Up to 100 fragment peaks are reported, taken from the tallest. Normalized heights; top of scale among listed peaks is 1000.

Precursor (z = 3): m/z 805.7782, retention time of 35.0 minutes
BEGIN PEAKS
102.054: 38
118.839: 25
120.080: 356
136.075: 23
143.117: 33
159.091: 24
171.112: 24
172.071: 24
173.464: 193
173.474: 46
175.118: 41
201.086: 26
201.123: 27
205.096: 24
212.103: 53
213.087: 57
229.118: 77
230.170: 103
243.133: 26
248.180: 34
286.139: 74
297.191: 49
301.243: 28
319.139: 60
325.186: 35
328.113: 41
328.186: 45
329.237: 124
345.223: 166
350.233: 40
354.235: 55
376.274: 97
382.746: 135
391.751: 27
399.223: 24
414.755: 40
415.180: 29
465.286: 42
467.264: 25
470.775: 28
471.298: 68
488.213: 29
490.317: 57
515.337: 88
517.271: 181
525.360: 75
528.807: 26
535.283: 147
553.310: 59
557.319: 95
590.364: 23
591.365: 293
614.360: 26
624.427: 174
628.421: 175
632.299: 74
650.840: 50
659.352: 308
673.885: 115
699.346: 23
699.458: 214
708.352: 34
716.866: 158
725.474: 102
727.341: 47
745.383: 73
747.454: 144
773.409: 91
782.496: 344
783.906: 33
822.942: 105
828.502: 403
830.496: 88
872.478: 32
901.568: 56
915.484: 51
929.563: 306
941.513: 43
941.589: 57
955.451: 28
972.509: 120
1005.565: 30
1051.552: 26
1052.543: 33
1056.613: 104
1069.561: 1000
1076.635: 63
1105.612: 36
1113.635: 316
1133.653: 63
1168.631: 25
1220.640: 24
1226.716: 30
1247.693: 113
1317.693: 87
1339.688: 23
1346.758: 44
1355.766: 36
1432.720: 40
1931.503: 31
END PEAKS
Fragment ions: 175.118: y(1) +R; 345.223: y(3) +IG; 517.271: y(5) +GD; 632.299: y(6) +D; 745.383: y(7) +L; 915.484: y(9) +GL; 972.509: y(10) +G; 1069.561: y(11) +P; 535.283: y(11)^2+; 1168.631: y(12) +V; 1339.688: y(14) +GN; 329.237: b(1) +[TMT6plex]-V; 525.360: b(3) +PV; 624.427: b(4) +V; 725.474: b(5) +T; 782.496: b(6) +G; 929.563: b(7) +F; 1076.635: b(8) +F; 1133.653: b(9) +G; 1247.693: b(10) +N; 1346.758: b(11) +V; 1051.552: y(11)-18; 1052.543: y(11)-17; 301.243: a(1); 901.568: a(7); 143.117: internal GL-28; 171.112: internal GL; 172.071: internal GN; 201.123: internal VT; 205.096: internal GF; 212.103: internal PGG; 229.118: internal LD; 286.139: internal LDG; 319.139: internal FGN; 325.186: internal PGGL; 399.223: internal GLLD; 120.080: immonium F; 230.170: tag ion
Proposed sequence: [TMT6plex]-VPVVTGFFGNVPGGLLDGDIGR
Est. probability: 99%
Monoisotopic mass: 2414.3161 Da; Organism: Chaetomium thermophilum; Measured neutral mass: 2414.313 Da

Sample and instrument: Biological source: Thermochaetoides thermophila. Sample conditions: strain: CGMCC 3.17990; material: mycelium; medium: CCM medium; time: 3 days growth; temperature: 30, 50 and 55 °C mixed in one TMT set; fraction: 4. The peptides come from proteins digested with trypsin. Acquisition details: instrument Q Exactive Plus, fragmentation HCD.